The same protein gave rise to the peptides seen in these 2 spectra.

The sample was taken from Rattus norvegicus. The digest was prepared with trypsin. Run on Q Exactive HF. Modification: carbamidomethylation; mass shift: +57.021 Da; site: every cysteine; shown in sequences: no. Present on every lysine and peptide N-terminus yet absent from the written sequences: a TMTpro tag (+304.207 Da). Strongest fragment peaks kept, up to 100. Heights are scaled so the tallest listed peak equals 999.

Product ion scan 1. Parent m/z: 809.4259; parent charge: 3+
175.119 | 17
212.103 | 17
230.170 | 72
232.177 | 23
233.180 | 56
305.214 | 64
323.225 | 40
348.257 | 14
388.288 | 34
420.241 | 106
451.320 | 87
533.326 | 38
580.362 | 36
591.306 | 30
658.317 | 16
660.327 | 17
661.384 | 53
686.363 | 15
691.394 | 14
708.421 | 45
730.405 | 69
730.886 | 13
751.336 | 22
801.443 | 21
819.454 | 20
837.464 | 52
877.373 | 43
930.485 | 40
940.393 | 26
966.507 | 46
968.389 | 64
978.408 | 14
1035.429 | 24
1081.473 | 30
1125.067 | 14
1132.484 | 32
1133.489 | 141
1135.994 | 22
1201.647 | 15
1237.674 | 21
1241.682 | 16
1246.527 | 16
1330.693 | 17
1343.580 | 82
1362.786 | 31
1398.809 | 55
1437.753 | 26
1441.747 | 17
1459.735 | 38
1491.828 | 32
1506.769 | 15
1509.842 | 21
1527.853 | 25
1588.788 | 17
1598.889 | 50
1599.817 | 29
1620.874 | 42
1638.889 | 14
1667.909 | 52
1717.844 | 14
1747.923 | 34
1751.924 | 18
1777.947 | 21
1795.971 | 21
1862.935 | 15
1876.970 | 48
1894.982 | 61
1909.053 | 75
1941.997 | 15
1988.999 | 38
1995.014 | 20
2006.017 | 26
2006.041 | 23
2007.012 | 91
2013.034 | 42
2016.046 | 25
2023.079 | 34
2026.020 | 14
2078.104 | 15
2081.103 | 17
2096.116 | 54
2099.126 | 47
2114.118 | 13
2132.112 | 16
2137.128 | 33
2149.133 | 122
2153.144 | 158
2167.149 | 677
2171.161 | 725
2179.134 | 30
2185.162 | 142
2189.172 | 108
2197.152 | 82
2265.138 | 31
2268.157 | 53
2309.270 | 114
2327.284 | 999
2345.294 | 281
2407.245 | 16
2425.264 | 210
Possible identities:
  DLQS(ph)AEKEEQEK: 99%
Explained peaks: 451.320 (y1+) | 580.362 (y2+) | 708.421 (y3+) | 837.464 (y4+) | 966.507 (y5+) | 1398.809 (y6+) | 1527.853 (y7+) | 1598.889 (y8+) | 2007.012 (y11+) | 420.241 (b1+) | 533.326 (b2+) | 661.384 (b3+) | 730.886 (b7++) | 691.394 (y3-NH3+) | 819.454 (y4-H2O+) | 1509.842 (y7-H2O+) | 1667.909 (y9-H3PO4+) | 1795.971 (y10-H3PO4+) | 1909.053 (y11-H3PO4+) | 730.405 (b4-H3PO4+) | 801.443 (b5-H3PO4+) | 930.485 (b6-H3PO4+) | 1362.786 (b7-H3PO4+) | 1491.828 (b8-H3PO4+) | 1620.874 (b9-H3PO4+) | 305.214 (whole tag)

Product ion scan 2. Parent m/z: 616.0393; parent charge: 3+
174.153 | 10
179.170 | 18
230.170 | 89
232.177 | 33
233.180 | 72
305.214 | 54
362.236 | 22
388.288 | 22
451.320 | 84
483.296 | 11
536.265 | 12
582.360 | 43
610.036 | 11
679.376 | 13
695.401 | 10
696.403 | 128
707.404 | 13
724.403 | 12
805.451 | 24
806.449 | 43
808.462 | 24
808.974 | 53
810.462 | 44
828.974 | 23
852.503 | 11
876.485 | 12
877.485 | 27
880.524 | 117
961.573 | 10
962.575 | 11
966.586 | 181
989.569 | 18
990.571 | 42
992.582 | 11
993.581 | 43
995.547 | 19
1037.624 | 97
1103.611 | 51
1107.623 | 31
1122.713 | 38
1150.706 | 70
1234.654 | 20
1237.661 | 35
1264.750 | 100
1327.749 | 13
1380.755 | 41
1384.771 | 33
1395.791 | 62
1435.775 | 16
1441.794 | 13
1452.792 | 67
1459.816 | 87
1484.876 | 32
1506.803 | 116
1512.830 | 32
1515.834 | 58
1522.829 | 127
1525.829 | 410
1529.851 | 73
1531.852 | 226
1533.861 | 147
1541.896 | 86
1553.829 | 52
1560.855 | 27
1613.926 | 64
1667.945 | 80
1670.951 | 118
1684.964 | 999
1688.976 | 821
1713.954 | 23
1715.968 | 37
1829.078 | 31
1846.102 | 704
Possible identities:
  GGKN(deam)AINMK: 99%
Explained peaks: 451.320 (y1+) | 582.360 (y2+) | 696.403 (y3+) | 880.524 (y5+) | 995.547 (y6+) | 1484.876 (y8+) | 362.236 (b1+) | 966.586 (b4+) | 1037.624 (b5+) | 1150.706 (b6+) | 1264.750 (b7+) | 1395.791 (b8+) | 679.376 (y3-NH3+) | 1122.713 (a6+) | 610.036 (p-H2O+++) | 1846.102 (p+) | 305.214 (whole tag)

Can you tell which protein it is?
Synaptotagmin-1 (Syt1, P21707).

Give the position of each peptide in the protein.
GGKNAINMK (96-104), DLQSAEKEEQEK (261-272).

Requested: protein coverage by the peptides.
Sequence coverage is 5% (21 of 421 residues).